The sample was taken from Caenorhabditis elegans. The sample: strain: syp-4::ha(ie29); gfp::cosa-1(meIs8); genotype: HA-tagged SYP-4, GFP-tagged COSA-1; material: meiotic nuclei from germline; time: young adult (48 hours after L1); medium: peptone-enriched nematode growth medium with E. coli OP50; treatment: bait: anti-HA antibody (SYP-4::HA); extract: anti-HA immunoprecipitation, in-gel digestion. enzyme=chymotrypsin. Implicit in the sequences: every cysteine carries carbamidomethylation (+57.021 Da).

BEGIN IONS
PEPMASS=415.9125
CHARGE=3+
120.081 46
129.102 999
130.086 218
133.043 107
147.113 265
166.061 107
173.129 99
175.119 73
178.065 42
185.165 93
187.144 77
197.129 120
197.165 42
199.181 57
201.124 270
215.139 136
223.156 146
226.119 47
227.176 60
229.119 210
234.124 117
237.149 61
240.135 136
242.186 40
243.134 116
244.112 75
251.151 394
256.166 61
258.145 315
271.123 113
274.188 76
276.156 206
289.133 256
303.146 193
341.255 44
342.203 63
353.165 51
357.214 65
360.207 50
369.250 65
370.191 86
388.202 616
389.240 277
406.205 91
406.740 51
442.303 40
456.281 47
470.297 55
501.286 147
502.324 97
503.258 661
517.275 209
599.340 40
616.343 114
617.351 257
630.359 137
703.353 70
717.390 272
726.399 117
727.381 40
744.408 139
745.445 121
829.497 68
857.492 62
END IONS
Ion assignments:
147.113: y1 +K
276.156: y2 +E
389.240: y3 +L
502.324: y4 +I
617.351: y5 +D
745.445: y6 +K
289.133: b2 +CK
388.202: b3 +V
501.286: b4 +I
744.408: b6 +KD
857.492: b7 +I
129.102: y1-18
130.086: y1-17
258.145: y2-18
599.340: y5-18
470.297: y8-18^2
271.123: b2-18
370.191: b3-18
726.399: b6-18
727.381: b6-17
133.043: a1
360.207: a3
829.497: a7
199.181: IL-28 internal
201.124: DI-28 internal
215.139: LE-28 internal
227.176: IL internal
229.119: DI internal
242.186: IK internal
243.134: LE internal
341.255: KVI internal
342.203: DIL internal
357.214: IKD internal
456.281: VIKD internal
Rank 1: CKVIKDILEK
Confidence in the match: 99%
Molecular formula: C55H100N14O16S
Monoisotopic mass: 1244.7162 Da
Source protein: Heat shock protein 90 (hsp-90, Q18688)
Measured neutral mass: 1244.716 Da
Specificity: one end was not made by the enzyme
Residues the ladder does not order: C1-K2